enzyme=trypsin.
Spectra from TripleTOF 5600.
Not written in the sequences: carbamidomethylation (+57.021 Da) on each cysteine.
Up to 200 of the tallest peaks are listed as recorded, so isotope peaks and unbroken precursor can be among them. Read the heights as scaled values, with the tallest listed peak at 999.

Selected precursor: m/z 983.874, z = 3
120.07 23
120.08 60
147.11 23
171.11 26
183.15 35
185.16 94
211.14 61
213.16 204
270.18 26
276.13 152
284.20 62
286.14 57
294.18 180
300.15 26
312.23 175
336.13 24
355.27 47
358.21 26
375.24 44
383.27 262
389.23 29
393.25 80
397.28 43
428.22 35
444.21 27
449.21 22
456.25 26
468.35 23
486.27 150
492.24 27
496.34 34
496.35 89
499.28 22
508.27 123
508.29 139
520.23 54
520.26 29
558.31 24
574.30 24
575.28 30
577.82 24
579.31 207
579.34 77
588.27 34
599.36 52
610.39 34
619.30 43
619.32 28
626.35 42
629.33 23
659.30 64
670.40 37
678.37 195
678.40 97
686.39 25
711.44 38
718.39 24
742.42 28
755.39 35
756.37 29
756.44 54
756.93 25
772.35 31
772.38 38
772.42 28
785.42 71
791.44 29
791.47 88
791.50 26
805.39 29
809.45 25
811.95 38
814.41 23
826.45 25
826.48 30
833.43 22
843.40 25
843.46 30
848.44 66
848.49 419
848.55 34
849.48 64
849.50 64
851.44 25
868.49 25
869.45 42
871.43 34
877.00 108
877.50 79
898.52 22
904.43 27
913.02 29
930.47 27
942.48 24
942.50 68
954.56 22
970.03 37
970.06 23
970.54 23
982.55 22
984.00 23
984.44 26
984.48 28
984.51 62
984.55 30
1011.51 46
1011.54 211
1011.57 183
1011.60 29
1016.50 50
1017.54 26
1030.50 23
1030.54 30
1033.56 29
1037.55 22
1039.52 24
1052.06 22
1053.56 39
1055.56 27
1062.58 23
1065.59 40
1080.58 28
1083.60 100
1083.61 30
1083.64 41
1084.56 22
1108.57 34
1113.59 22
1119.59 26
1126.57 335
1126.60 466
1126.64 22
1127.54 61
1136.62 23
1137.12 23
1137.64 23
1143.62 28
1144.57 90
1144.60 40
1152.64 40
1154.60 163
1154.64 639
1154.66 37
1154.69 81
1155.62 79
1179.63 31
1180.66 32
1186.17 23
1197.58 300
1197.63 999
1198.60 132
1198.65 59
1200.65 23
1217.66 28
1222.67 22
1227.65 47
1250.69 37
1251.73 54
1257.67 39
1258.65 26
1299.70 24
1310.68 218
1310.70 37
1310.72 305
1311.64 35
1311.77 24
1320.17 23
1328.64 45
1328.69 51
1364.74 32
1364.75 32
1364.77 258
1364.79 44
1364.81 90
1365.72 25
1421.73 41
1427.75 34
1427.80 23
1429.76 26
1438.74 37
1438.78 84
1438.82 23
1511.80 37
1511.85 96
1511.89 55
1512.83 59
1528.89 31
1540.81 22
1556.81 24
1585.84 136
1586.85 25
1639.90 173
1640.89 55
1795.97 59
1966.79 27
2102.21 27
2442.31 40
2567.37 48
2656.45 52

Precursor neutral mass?
With 1.00728 as the proton mass, (m/z − 1.00728) × 3 = 2948.600 Da.

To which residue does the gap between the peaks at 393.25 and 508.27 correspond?
Subtraction gives 115.02, which matches the residue mass of aspartate (D) (115.03).

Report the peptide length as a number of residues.
Length: 27 residues.

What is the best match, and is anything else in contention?
VIVAINTDKEAPIFQIADYGLVADVFK, secure

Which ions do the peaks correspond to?
y1 = 147.11; y2 = 294.18; y3 = 393.25; y4 = 508.27; y5 = 579.31; y6 = 678.37; y7 = 791.47; y8 = 848.49; y9 = 1011.54; y10 = 1126.57; y11 = 1197.63; y12 = 1310.70; y13 = 1438.74; y14 = 1585.84; y16 = 1795.97; y19^2+ = 1062.58; y22^2+ = 1227.65; y23 = 2567.37; b2 = 213.16; b3 = 312.23; b4 = 383.27; b5 = 496.35; b6 = 610.39; b7 = 711.44; b8 = 826.48; b9 = 954.56; b10 = 1083.60; b11 = 1154.64; b11^2+ = 577.82; b12^2+ = 626.35; b13 = 1364.77; b14 = 1511.85; b14^2+ = 756.44; b15 = 1639.90; b16^2+ = 877.00; b18^2+ = 970.03; b21^2+ = 1136.62; b22^2+ = 1186.17; b23 = 2442.31; b25 = 2656.45; b25^2+ = 1328.69; y3-H2O = 375.24; y10-H2O = 1108.57; y13-NH3 = 1421.73; y19-H2O^2+ = 1053.56; y24-H2O^2+ = 1310.68; b8-NH3 = 809.45; b10-H2O = 1065.59; b15-NH3^2+ = 811.95; b16-NH3^2+ = 868.49; a2 = 185.16; a5 = 468.35; a11 = 1126.64; int VA = 171.11; int PI = 211.14; int GLV = 270.18; int FQ = 276.13; int IVA = 284.20; int VAD = 286.14; int IAD = 300.15; int PIF = 358.21; int IVAI = 397.28; int INTD = 444.21; int PIFQ = 486.27; int PIFQI = 599.36; imm F = 120.08; y8 13C = 849.50; b16^2+ 13C = 877.50; b21^2+ 13C = 1137.12; y14 13C = 1586.85

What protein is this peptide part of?
Electron transfer flavoprotein subunit alpha (A0A0K0EJN5), residues 301 to 327; number of other genes with the same peptide: 1.